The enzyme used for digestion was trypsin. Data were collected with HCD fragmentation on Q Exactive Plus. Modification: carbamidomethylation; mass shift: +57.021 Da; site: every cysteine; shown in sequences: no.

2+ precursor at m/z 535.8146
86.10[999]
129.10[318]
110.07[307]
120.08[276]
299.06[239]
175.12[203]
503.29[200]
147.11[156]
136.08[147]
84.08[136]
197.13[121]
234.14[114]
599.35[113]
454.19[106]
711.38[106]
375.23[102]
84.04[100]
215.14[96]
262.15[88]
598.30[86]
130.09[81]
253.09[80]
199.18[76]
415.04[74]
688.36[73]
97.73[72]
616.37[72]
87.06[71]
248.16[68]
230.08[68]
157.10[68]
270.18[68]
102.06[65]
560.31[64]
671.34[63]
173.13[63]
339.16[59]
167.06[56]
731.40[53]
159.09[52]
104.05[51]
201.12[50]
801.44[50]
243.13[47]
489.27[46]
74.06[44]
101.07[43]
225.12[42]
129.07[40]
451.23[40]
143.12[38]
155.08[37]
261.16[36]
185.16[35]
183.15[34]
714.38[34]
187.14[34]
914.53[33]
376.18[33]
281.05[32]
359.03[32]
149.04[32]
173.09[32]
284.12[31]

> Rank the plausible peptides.
GVLLQALNDK [99%]

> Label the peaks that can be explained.
84.04 → imm Q-NH3
84.08 → imm K-NH3
86.10 → imm L/I
87.06 → imm N
101.07 → imm Q
129.10 → a2
130.09 → y1-NH3
147.11 → y1
157.10 → b2
270.18 → b3
376.18 → y3
489.27 → y4
560.31 → y5
671.34 → y6-NH3
688.36 → y6
801.44 → y7
914.53 → y8

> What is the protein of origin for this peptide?
Kinesin-like protein KIF1B (Kif1b, Q60575), residues 1776 to 1785.

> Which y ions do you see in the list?
y1, y3, y4, y5, y6, y7 and y8.

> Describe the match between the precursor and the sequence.
Theory gives m/z 535.8139; the error is then +1.4 ppm.

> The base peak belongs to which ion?
m/z 86.10 is imm L/I: the immonium ion of leucine or isoleucine.